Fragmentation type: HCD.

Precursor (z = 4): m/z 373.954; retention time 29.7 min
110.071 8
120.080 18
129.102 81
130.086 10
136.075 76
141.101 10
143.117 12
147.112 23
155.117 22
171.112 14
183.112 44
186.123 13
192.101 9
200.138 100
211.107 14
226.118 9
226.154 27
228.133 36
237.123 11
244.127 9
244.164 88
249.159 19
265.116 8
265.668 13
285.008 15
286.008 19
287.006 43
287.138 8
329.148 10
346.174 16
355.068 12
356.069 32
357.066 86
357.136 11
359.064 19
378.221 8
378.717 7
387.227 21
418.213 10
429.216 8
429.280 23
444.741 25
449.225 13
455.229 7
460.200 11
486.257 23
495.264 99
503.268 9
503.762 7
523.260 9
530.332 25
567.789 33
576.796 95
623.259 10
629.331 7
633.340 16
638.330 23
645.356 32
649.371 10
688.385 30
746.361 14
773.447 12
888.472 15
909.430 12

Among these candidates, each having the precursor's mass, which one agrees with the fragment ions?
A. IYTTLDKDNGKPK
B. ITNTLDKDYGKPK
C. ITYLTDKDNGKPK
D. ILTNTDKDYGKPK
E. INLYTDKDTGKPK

E - INLYTDKDTGKPK. The b and y ion matches total 3 for A, 3 for B, 3 for C, 3 for D and 14 for E.

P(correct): 99%
Peak assignments: 147.112 is y1; 244.164 is y2; 429.280 is y4; 530.332 is y5; 265.668 is y5^2; 645.356 is y6; 773.447 is y7; 387.227 is y7^2; 888.472 is y8; 444.741 is y8^2; 495.264 is y9^2; 576.796 is y10^2; 633.340 is y11^2; 228.133 is b2; 129.102 is y1-H2O; 130.086 is y1-NH3; 226.154 is y2-H2O; 378.221 is y7-H2O^2; 378.717 is y7-NH3^2; 486.257 is y9-H2O^2; 567.789 is y10-H2O^2; 211.107 is b2-NH3; 200.138 is a2; 186.123 is int GK; 237.123 is int YT-CO; 244.127 is int DK; 265.116 is int YT; 460.200 is int TDKD; 136.075 is Y immonium